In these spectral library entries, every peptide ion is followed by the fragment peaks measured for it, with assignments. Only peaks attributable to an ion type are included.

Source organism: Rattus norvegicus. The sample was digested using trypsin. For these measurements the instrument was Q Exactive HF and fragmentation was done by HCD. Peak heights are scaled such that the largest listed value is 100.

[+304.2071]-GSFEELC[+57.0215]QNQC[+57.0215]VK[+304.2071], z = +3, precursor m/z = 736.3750
120.081	9	immonium F
241.082	5	internal EE-H2O
243.109	10	internal QN
259.093	5	internal EE
274.122	4	internal LC[+57.0215]
277.118	2	internal FE
289.097	17	internal C[+57.0215]Q
305.215	19	intact tag
362.236	10	b1
371.167	2	internal QNQ
403.140	7	internal C[+57.0215]QN
421.273	4	a2
431.258	3	b2-H2O
449.268	22	b2
451.320	100	y1
531.198	2	internal C[+57.0215]QNQ
550.389	38	y2
568.342	10	a3
578.326	4	b3-H2O
596.337	32	b3
697.385	10	a4
710.420	24	y3
725.380	52	b4
820.469	2	y4-H2O
821.452	6	y4-NH3
826.427	15	a5
836.412	4	b5-H2O
838.478	4	y4
854.422	94	b5
939.511	7	a6
949.495	4	b6-H2O
952.522	4	y5
967.506	24	b6
1099.542	4	a7
1127.538	4	b7
Certainty: high, 99%